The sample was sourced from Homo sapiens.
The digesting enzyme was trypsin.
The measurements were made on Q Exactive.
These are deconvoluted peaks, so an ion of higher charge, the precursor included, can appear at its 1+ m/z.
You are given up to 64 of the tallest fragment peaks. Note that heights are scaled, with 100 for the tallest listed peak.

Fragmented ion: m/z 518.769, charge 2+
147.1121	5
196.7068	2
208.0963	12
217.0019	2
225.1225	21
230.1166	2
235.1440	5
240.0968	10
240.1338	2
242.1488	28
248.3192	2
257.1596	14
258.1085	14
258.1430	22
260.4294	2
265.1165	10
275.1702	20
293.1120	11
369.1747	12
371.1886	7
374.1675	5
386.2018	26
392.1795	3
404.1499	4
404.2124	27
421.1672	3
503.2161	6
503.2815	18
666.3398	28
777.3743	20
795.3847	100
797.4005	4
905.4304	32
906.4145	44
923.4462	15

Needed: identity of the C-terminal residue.
K, lysine.

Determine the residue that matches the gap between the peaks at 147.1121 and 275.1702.
The difference is 128.0581, which corresponds to glutamine (Q), residue mass 128.0586.

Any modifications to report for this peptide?
None to report.

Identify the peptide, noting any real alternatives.
LQEYVEQK
Assignment confidence: confident, 99%
Other contenders: none

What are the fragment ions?
* 147.1121 = y1
* 275.1702 = y2
* 404.2124 = y3
* 503.2815 = y4
* 666.3398 = y5
* 795.3847 = y6
* 923.4462 = y7
* 242.1488 = b2
* 371.1886 = b3
* 257.1596 = y2-H2O
* 258.1430 = y2-NH3
* 386.2018 = y3-H2O
* 777.3743 = y6-H2O
* 905.4304 = y7-H2O
* 906.4145 = y7-NH3
* 225.1225 = b2-NH3
* 240.0968 = QE-H2O internal
* 258.1085 = QE internal
* 265.1165 = EY-CO internal
* 293.1120 = EY internal
* 374.1675 = EYV-H2O internal
* 392.1795 = EYV internal
* 421.1672 = QEY internal

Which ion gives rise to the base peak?
m/z 795.3847 corresponds to y6, i.e. the last 6 residues (EYVEQK), charge 1+.